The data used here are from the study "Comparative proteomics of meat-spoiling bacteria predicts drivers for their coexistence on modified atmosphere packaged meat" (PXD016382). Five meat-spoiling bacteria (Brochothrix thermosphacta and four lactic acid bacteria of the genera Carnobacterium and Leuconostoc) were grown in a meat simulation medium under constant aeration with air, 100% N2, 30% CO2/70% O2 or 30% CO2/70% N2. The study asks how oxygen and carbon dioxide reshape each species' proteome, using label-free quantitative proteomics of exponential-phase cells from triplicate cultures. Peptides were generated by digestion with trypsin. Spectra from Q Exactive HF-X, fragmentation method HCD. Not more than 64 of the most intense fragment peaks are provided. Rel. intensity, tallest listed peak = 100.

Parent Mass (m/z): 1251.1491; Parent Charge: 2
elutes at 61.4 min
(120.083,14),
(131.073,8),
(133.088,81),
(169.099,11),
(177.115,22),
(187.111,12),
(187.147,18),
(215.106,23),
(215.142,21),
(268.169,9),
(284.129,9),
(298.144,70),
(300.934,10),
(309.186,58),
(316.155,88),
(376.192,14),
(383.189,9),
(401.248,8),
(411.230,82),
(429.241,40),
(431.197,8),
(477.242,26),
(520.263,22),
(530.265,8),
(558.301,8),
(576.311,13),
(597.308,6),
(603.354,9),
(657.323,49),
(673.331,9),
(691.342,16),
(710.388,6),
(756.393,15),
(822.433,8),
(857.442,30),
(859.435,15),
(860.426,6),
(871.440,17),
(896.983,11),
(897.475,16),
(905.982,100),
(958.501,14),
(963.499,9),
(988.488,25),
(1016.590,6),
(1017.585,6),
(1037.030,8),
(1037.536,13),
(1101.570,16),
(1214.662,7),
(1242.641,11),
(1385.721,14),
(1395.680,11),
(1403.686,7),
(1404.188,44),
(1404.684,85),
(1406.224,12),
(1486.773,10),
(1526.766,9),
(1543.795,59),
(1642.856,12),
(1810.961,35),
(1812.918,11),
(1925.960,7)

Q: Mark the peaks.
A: 905.98 y17(2+), 316.16 b3, 411.23 b4-H2O, 298.14 b3-H2O, 1543.80 y14, 657.32 y5, 429.24 b4, 1810.96 y17, 857.44 y7, 477.24 TIFD internal, 988.49 y8, 215.11 b2, 520.26 y4, 215.14 TI internal, 187.15 TI-CO internal, 1101.57 y9, 897.48 y17-NH3(2+), 691.34 b6, 859.44 b8, 756.39 y6, 120.08 Imm-F, 376.19 IFD internal, 958.50 b9, 1385.72 y12, 576.31 b5, 1037.54 y19(2+) M+1, 1642.86 y15, 187.11 a2, 169.10 PA internal, 896.98 y17-H2O(2+), 1242.64 precursor-NH3(2+), 1486.77 y13, 1526.77 y14-NH3, 284.13 DPA internal, 673.33 b6-H2O, 268.17 PAV internal, 963.50 y18(2+), 431.20 FDPA internal, 401.25 a4, 558.30 b5-H2O, 1037.03 y19(2+), 1214.66 y10

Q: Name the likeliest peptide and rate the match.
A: DVTIFDPAVGTGNLLMTVHNQMK
Reliability: 0.99
Also possible: none in contention